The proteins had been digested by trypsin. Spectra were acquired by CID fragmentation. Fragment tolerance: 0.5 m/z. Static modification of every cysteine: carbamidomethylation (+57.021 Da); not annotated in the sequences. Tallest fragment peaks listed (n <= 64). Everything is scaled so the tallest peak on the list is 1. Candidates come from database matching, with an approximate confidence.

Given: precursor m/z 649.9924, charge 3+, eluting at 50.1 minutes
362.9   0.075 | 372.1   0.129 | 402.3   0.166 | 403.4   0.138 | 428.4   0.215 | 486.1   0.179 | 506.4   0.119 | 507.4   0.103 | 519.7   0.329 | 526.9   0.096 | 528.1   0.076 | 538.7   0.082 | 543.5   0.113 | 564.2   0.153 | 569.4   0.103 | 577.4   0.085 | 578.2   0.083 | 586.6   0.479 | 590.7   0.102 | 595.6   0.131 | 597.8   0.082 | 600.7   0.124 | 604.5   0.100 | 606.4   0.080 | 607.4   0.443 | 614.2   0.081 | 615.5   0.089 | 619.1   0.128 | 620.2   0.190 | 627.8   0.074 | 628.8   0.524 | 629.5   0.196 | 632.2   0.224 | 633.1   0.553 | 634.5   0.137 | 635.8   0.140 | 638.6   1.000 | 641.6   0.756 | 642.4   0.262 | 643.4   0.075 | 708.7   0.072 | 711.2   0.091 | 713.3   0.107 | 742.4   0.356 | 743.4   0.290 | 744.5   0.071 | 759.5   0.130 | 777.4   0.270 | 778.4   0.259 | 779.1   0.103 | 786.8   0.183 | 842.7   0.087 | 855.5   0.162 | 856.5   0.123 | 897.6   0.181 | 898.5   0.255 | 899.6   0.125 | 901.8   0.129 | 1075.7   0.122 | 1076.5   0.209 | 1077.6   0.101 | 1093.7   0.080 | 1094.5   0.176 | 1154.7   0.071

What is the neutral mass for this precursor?
The m/z less the proton mass (1.00728), all multiplied by 3, is 1946.955 Da.

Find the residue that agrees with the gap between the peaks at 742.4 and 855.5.
The observed gap, 113.1, agrees with the residue mass of leucine or isoleucine (L/I), 113.1.

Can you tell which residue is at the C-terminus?
Lysine, i.e. K.

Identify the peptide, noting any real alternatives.
TARADQVIDNSGTLEETK (confidence 99%)

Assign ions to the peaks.
mz,ion
586.6,b11++
742.4,b7
777.4,y7
428.4,b8++
786.8,b15++
486.1,b9++
855.5,b8
901.8,b17++
506.4,y4
1093.7,y10
708.7,y13-H2O++

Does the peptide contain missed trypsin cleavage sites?
Missed cleavage count: 1; located after R3.

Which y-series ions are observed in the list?
y4, y7 and y10.

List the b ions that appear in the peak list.
b7, b8, b9, b11, b15 and b17.